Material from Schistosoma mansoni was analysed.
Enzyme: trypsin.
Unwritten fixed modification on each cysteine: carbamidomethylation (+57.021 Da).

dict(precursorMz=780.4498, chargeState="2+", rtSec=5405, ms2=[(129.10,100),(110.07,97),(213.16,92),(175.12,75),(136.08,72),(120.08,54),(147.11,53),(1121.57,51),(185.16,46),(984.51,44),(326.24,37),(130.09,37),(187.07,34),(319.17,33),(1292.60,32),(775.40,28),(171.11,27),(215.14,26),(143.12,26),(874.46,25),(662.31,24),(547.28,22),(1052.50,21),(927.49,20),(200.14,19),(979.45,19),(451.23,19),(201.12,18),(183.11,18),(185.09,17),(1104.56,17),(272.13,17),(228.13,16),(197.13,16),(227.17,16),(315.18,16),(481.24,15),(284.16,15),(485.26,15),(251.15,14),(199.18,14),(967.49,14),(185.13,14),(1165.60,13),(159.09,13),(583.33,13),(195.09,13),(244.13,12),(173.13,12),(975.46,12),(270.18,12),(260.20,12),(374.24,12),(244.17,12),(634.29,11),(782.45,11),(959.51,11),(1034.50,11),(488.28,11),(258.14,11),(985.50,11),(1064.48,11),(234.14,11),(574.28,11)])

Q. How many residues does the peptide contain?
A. Peptide length = 14 residues.

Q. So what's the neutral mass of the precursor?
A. The calculation (m/z − 1.00728) × 2 returns 1558.885 Da.

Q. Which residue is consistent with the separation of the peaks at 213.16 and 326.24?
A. They sit 113.08 apart, and that matches leucine or isoleucine (L/I) (residue mass 113.08).

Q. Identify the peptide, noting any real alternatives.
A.
1. VLILHGPDNLNNLK 99%

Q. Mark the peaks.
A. 110.07 imm(H); 129.10 y1-H2O+; 130.09 y1-NH3+; 147.11 y1+; 185.16 a2+; 213.16 b2+; 260.20 y2+; 326.24 b3+; 374.24 y3+; 488.28 y4+; 927.49 y8+; 967.49 y9-NH3+; 984.51 y9+; 1121.57 y10+

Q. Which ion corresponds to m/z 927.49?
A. Peak m/z 927.49 -> y8+: the last 8 residues (PDNLNNLK), charge 1+.

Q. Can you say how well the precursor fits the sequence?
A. The computed m/z is 780.4488; the error is therefore +1.2 ppm.

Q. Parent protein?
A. RRM domain-containing protein (A0A5K4EZF5), residues 211 to 224.